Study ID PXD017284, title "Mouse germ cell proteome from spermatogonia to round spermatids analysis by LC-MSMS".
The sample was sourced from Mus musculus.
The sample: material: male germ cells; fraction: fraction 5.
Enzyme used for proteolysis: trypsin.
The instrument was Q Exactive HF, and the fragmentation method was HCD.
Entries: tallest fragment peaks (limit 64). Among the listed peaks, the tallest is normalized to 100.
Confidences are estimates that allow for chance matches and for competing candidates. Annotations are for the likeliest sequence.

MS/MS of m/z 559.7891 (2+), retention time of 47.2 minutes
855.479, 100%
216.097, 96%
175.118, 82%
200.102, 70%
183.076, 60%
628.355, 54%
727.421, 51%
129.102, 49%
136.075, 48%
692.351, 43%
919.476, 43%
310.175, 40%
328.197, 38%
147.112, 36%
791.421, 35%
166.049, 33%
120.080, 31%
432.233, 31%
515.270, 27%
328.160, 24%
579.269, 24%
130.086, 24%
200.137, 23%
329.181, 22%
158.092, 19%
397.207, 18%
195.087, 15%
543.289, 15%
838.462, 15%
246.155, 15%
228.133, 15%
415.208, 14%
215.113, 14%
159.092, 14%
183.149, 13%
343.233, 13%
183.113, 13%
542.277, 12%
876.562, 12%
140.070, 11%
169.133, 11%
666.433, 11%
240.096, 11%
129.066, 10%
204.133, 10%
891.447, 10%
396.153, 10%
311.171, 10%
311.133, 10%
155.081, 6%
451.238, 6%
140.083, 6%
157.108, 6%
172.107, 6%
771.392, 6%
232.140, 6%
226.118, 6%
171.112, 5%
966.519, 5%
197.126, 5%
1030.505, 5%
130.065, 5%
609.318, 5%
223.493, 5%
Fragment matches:
y1 +R 175.118
y2 +A 246.155
y3 +W 432.233
y4 +M(+15.99) 579.269
y5 +L 692.351
y6 +V 791.421
y7 +Q 919.476
b2 +AQ 200.102
b3 +Q 328.160
y1-H2O 157.108
y1-NH3 158.092
y3-NH3 415.208
y4-CH4SO 515.270
y5-CH4SO 628.355
y6-CH4SO 727.421
y7-CH4SO 855.479
y8-NH3 1030.505
b2-NH3 183.076
b3-NH3 311.133
a2 172.107
immonium W 159.092
Best hit: AQQVLM(+15.99)WAR
Probability: 99%
Modified residues: oxidation on M6 | Chemical formula: C49H79N15O13S | Calculated monoisotopic mass: 1117.5702 Da | Mass error: -5.9 ppm | Share of listed intensity explained: 49% | Bond coverage: 7 of 8 | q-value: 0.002 | Taxon: Mus musculus | Observed mass: 1117.564 Da | Order not fixed by the main ion series: A1-Q2